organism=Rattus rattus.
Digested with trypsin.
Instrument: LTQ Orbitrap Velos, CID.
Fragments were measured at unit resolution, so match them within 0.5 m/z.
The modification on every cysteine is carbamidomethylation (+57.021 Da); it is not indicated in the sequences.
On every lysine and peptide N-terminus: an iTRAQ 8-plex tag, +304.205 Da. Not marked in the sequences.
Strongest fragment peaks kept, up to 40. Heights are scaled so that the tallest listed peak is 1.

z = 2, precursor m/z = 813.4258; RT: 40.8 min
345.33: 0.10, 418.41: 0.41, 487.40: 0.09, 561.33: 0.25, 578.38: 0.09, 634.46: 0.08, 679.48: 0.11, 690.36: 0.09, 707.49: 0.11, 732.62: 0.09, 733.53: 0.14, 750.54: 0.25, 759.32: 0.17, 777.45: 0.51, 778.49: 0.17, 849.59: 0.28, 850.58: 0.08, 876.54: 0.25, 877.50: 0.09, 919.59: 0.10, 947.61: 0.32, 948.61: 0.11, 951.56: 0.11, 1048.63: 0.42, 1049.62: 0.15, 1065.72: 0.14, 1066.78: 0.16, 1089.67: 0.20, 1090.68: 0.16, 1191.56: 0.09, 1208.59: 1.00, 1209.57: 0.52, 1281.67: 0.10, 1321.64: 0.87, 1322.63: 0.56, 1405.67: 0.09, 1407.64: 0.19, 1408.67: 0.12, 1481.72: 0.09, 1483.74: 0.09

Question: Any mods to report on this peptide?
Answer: No reportable modification.

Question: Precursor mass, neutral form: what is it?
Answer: That works out to 1624.837 Da: (m/z − 1.00728) × 2.

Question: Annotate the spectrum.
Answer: [(345.33, "y3+"), (561.33, "y5+"), (690.36, "y6+"), (777.45, "y7+"), (876.54, "y8+"), (947.61, "y9+"), (1048.63, "y10+"), (1208.59, "y11+"), (418.41, "b1+"), (578.38, "b2+"), (679.48, "b3+"), (750.54, "b4+"), (849.59, "b5+"), (1065.72, "b7+"), (1281.67, "b9+"), (1191.56, "y11-NH3+"), (732.62, "b4-H2O+"), (733.53, "b4-NH3+"), (778.49, "y7+ isotope"), (850.58, "b5+ isotope"), (877.50, "y8+ isotope"), (948.61, "y9+ isotope"), (1049.62, "y10+ isotope"), (1209.57, "y11+ isotope")]

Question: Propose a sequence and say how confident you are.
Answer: LCTAVSESEVAR
Estimated confidence: confident, 99%
Lower-ranked matches: none

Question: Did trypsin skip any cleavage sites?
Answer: It has none.